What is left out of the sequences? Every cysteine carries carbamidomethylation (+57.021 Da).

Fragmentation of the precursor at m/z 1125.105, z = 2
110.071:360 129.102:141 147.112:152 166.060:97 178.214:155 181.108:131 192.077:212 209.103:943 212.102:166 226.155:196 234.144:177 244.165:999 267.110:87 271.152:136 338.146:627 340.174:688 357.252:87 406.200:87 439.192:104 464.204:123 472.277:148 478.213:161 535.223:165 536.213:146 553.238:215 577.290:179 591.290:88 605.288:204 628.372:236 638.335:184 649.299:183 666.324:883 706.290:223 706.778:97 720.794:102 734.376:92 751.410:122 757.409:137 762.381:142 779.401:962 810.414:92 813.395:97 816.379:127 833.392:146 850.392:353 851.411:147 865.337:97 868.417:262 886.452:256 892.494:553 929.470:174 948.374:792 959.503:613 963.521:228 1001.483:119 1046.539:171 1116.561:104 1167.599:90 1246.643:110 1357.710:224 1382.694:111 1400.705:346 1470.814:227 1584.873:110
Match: AHETNLLIATSIVEEGVDIPK, 99%
Molecular formula: C99H165N25O34
Calculated mass: 2248.1951 Da
Explained intensity: 54%
Neutral mass: 2248.195 Da
Residues the ladder does not order: A1-H2, T10-V13, G16-V17
Labelled peaks: 244.165 (y2) | 779.401 (b7) | 209.103 (b2) | 666.324 (b6) | 338.146 (b3) | 892.494 (b8) | 110.071 (Imm-H) | 886.452 (y8) | 628.372 (y6) | 963.521 (b9) | 1470.814 (y14) | 1357.710 (y13) | 553.238 (b5) | 226.155 (y2-18) | 649.299 (b6-17) | 535.223 (b5-18) | 147.112 (y1) | 472.277 (y4) | 536.213 (b5-17) | 762.381 (b7-17) | 129.102 (y1-18) | 757.409 (y7) | 181.108 (a2) | 751.410 (a7) | 439.192 (b4) | 357.252 (y3) | 267.110 (HE internal)

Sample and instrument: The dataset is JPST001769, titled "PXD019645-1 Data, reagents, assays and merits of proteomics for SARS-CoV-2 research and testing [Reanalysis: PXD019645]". Proteolysis: trypsin. The peptides were measured on Orbitrap Fusion Lumos.